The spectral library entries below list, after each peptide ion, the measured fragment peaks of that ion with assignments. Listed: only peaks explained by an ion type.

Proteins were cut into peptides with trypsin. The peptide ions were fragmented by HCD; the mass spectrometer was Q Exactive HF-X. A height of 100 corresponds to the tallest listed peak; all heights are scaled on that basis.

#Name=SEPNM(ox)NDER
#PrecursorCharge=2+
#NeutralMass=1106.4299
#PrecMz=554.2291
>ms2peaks
	Masse 102.0566 Int. 2 = Imm-E
	Masse 175.1212 Int. 6 = y1
	Masse 184.1113 Int. 2 = internal-PN-CO
	Masse 189.0895 Int. 33 = a2
	Masse 212.1053 Int. 8 = internal-PN
	Masse 217.0851 Int. 13 = b2
	Masse 304.1652 Int. 31 = y2
	Masse 359.1419 Int. 2 = internal-PNM(ox)
	Masse 397.6635 Int. 4 = y6++
	Masse 414.1913 Int. 19 = y7-CH4SO++
	Masse 419.1946 Int. 3 = y3
	Masse 437.6772 Int. 12 = y7-NH3++
	Masse 446.1906 Int. 100 = y7++
	Masse 533.2367 Int. 7 = y4
	Masse 588.2141 Int. 12 = internal-PNM(ox)ND
	Masse 616.2804 Int. 4 = y5-CH4SO
	Masse 680.2733 Int. 7 = y5
	Masse 730.3246 Int. 5 = y6-CH4SO
	Masse 794.3204 Int. 12 = y6
	Masse 827.3759 Int. 17 = y7-CH4SO
	Masse 891.3742 Int. 26 = y7
Match confidence: near certain, 99%

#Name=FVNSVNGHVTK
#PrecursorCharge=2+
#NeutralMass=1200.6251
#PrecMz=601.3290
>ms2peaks
	Masse 110.0731 Int. 31 = Imm-H
	Masse 120.0826 Int. 73 = Imm-F
	Masse 129.1041 Int. 21 = y1-H2O
	Masse 130.0870 Int. 5 = y1-NH3
	Masse 147.1149 Int. 12 = y1
	Masse 174.0885 Int. 4 = internal-NS-CO
	Masse 202.0833 Int. 5 = internal-NS
	Masse 219.1521 Int. 100 = a2
	Masse 247.1473 Int. 33 = b2
	Masse 248.1652 Int. 9 = y2
	Masse 301.1532 Int. 4 = internal-VNS
	Masse 347.2285 Int. 6 = y3
	Masse 361.1868 Int. 7 = b3
	Masse 430.2108 Int. 5 = b4-H2O
	Masse 469.7413 Int. 4 = y9-NH3++
	Masse 478.2578 Int. 10 = y9++
	Masse 484.2870 Int. 5 = y4
	Masse 527.7859 Int. 6 = y10++
	Masse 541.3178 Int. 9 = y5
	Masse 655.3600 Int. 24 = y6
	Masse 754.4288 Int. 16 = y7
	Masse 841.4644 Int. 22 = y8
	Masse 937.4736 Int. 5 = b9-NH3
	Masse 938.4780 Int. 14 = y9-NH3
	Masse 955.5081 Int. 64 = y9
	Masse 1055.5538 Int. 4 = b10
Match confidence: near certain, 99%

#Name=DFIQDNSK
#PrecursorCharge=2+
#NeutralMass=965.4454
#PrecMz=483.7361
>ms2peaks
	Masse 101.0726 Int. 6 = Imm-Q
	Masse 120.0826 Int. 37 = Imm-F
	Masse 129.1041 Int. 17 = y1-H2O
	Masse 130.0883 Int. 7 = y1-NH3
	Masse 147.1148 Int. 14 = y1
	Masse 234.1484 Int. 7 = y2
	Masse 235.1115 Int. 100 = a2
	Masse 242.1535 Int. 6 = internal-IQ
	Masse 263.1068 Int. 27 = b2
	Masse 330.1853 Int. 3 = y3-H2O
	Masse 348.1921 Int. 10 = y3
	Masse 352.6883 Int. 5 = y6++
	Masse 389.2257 Int. 3 = internal-FIQ
	Masse 463.2201 Int. 18 = y4
	Masse 573.2698 Int. 11 = y5-H2O
	Masse 574.2547 Int. 24 = y5-NH3
	Masse 591.2802 Int. 35 = y5
	Masse 687.3366 Int. 4 = y6-NH3
Match confidence: near certain, 99%

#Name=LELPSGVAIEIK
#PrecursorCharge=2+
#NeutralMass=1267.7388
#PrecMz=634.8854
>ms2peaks
	Masse 129.1039 Int. 5 = y1-H2O
	Masse 130.0881 Int. 4 = y1-NH3
	Masse 147.1147 Int. 9 = y1
	Masse 157.0994 Int. 3 = internal-GV
	Masse 183.1518 Int. 6 = internal-LP-CO
	Masse 185.0948 Int. 4 = internal-PS
	Masse 185.1310 Int. 6 = internal-AI
	Masse 211.1468 Int. 5 = internal-LP
	Masse 215.1418 Int. 35 = a2
	Masse 243.1371 Int. 100 = b2
	Masse 260.2003 Int. 8 = y2
	Masse 341.1858 Int. 5 = internal-PSGV
	Masse 356.2220 Int. 8 = b3
	Masse 371.2338 Int. 2 = y3-H2O
	Masse 389.2424 Int. 3 = y3
	Masse 412.2249 Int. 6 = internal-PSGVA
	Masse 457.2773 Int. 42 = y9++
	Masse 502.3312 Int. 4 = y4
	Masse 513.8206 Int. 9 = y10++
	Masse 525.3108 Int. 6 = internal-PSGVAI
	Masse 573.3662 Int. 8 = y5
	Masse 729.4609 Int. 7 = y7
	Masse 767.4391 Int. 7 = b8
	Masse 816.4941 Int. 15 = y8
	Masse 913.5466 Int. 62 = y9
	Masse 1026.6328 Int. 9 = y10
Match confidence: near certain, 99%

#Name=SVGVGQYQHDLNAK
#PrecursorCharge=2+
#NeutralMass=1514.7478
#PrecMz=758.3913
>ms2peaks
	Masse 129.1040 Int. 54 = y1-H2O
	Masse 130.0879 Int. 15 = y1-NH3
	Masse 136.0771 Int. 15 = Imm-Y
	Masse 147.1147 Int. 30 = y1
	Masse 157.0992 Int. 10 = internal-VG
	Masse 159.1150 Int. 79 = a2
	Masse 169.0992 Int. 9 = b2-H2O
	Masse 186.0895 Int. 13 = internal-GQ
	Masse 187.1102 Int. 43 = b2
	Masse 218.1532 Int. 29 = y2
	Masse 226.1208 Int. 33 = b3-H2O
	Masse 244.1322 Int. 95 = b3
	Masse 315.2078 Int. 36 = a4
	Masse 332.1972 Int. 21 = y3
	Masse 343.1993 Int. 12 = b4
	Masse 445.2824 Int. 25 = y4
	Masse 550.2705 Int. 9 = y9-NH3++
	Masse 560.3096 Int. 23 = y5
	Masse 578.7786 Int. 10 = y10-NH3++
	Masse 587.2927 Int. 57 = y10++
	Masse 636.8276 Int. 23 = y11++
	Masse 656.8270 Int. 11 = y12-NH3++
	Masse 665.3397 Int. 100 = y12++
	Masse 697.3760 Int. 35 = y6
	Masse 749.3858 Int. 10 = parent-H2O++
	Masse 749.8835 Int. 19 = parent-NH3++
	Masse 808.3996 Int. 12 = y7-NH3
	Masse 825.4295 Int. 17 = y7
	Masse 988.4921 Int. 41 = y8
	Masse 1071.4954 Int. 15 = b10
	Masse 1099.5251 Int. 10 = y9-NH3
	Masse 1116.5570 Int. 12 = y9
	Masse 1173.5807 Int. 66 = y10
	Masse 1329.6665 Int. 23 = y12
Match confidence: near certain, 99%